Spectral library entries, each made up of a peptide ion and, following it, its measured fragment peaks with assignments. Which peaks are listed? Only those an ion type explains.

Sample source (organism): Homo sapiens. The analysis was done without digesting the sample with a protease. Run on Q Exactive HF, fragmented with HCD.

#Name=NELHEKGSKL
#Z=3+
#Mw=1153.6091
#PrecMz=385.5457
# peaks
86.097 : 100 = immonium L/I
84.081 : 60 = immonium K-NH3
110.072 : 44 = immonium H
87.056 : 40 = a1
399.728 : 33 = y7++
102.055 : 31 = immonium E
84.045 : 21 = immonium E-H2O
404.251 : 20 = y4
216.098 : 17 = a2
132.102 : 17 = y1
456.270 : 17 = y8++
244.093 : 10 = b2
260.197 : 9 = y2
511.787 : 8 = y9-H2O++
390.722 : 7 = y7-H2O++
226.083 : 7 = b2-H2O
661.389 : 7 = y6
520.791 : 6 = y9++
532.346 : 6 = y5
Confidence: confident, 99%

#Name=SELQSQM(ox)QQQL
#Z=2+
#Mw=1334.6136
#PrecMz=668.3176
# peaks
217.082 : 100 = b2
242.150 : 66 = y2-H2O
101.072 : 41 = immonium Q
243.134 : 36 = y2-NH3
189.087 : 34 = a2
330.166 : 31 = b3
260.161 : 17 = y2
404.160 : 16 = int QM(ox)Q
458.225 : 14 = b4
491.191 : 10 = int QSQM(ox)
132.102 : 9 = y1
532.220 : 9 = int QM(ox)QQ
371.194 : 8 = y3-NH3
370.210 : 7 = y3-H2O
102.056 : 7 = immonium E
363.134 : 6 = int SQM(ox)
312.155 : 5 = b3-H2O
820.352 : 5 = b7
199.072 : 5 = b2-H2O
655.307 : 5 = b6-H2O
Confidence: confident, 99%

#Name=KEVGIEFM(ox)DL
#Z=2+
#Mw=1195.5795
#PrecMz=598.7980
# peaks
86.097 : 100 = immonium L/I
84.081 : 82 = immonium K-NH3
120.081 : 38 = immonium F
229.118 : 38 = y2-H2O
102.056 : 37 = immonium E
950.461 : 30 = b8
247.129 : 29 = y2
132.102 : 25 = y1
84.045 : 23 = immonium E-H2O
527.321 : 14 = b5
803.432 : 14 = b7
656.364 : 13 = b6
240.135 : 13 = b2-H2O
357.214 : 12 = b3
394.165 : 11 = y3
258.145 : 11 = b2
410.138 : 9 = int FM(ox)D
300.156 : 6 = int GIE
566.800 : 6 = precursor-CH4SO++
Confidence: confident, 99%

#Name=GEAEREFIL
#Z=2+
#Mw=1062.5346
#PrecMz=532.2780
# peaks
86.097 : 100 = immonium L/I
132.102 : 32 = y1
819.364 : 22 = b7
187.072 : 22 = b2
120.081 : 20 = immonium F
159.077 : 20 = a2
102.055 : 12 = immonium E
84.045 : 10 = immonium E-H2O
904.452 : 8 = a8
791.369 : 8 = a7
877.481 : 8 = y7
932.448 : 7 = b8
672.294 : 6 = b6
245.186 : 5 = y2
806.439 : 2 = y6
677.397 : 2 = y5
201.087 : 2 = int EA
173.092 : 2 = int EA-CO
Confidence: confident, 99%